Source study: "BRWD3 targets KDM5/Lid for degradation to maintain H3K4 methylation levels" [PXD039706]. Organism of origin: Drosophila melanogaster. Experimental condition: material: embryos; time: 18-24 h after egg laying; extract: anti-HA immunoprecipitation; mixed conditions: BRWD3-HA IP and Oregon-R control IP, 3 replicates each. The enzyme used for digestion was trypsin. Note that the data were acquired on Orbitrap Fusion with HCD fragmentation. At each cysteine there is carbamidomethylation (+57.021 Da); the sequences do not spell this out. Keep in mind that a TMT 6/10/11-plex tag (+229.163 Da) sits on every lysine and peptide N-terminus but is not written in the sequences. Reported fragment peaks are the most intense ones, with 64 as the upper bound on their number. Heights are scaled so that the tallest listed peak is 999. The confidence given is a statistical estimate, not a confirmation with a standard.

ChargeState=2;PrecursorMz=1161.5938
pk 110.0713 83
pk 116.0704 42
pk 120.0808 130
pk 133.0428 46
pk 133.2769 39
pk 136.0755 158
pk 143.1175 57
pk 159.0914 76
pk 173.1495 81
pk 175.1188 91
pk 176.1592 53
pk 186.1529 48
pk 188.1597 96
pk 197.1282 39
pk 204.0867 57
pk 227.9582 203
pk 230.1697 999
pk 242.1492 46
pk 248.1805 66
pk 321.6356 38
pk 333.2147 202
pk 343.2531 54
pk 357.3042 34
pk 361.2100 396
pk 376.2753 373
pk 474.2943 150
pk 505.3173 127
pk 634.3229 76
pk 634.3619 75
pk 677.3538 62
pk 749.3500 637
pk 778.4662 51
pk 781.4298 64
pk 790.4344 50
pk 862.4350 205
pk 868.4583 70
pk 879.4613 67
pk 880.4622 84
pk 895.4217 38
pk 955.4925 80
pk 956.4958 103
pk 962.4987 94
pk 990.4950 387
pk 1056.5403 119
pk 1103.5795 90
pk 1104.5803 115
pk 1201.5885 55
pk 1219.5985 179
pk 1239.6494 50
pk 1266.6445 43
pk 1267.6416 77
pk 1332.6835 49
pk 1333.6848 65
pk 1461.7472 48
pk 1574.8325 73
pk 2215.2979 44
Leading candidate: MLCDLQIYTSSFEEK
Certainty: 99%
Not ruled out: n/a
Explained intensity: 73%
Observed mass: 2321.173 Da
Order not fixed by the main ion series: none
Ions assigned:
* 230.1697 = tag ion
* 749.3500 = b4
* 361.2100 = b1
* 990.4950 = b6
* 376.2753 = y1
* 862.4350 = b5
* 333.2147 = a1
* 1219.5985 = y8
* 136.0755 = imm(Y)
* 474.2943 = b2
* 120.0808 = imm(F)
* 505.3173 = y2
* 1056.5403 = y7
* 1104.5803 = b7 isotope
* 962.4987 = a6
* 1103.5795 = b7
* 955.4925 = y6
* 634.3229 = b3
* 634.3619 = y3
* 868.4583 = y5
* 1333.6848 = y9 isotope
* 781.4298 = y4
* 1201.5885 = y8-H2O
* 1332.6835 = y9
* 242.1492 = internal-LQ
* 133.0428 = imm(C(cam))
* 1266.6445 = b8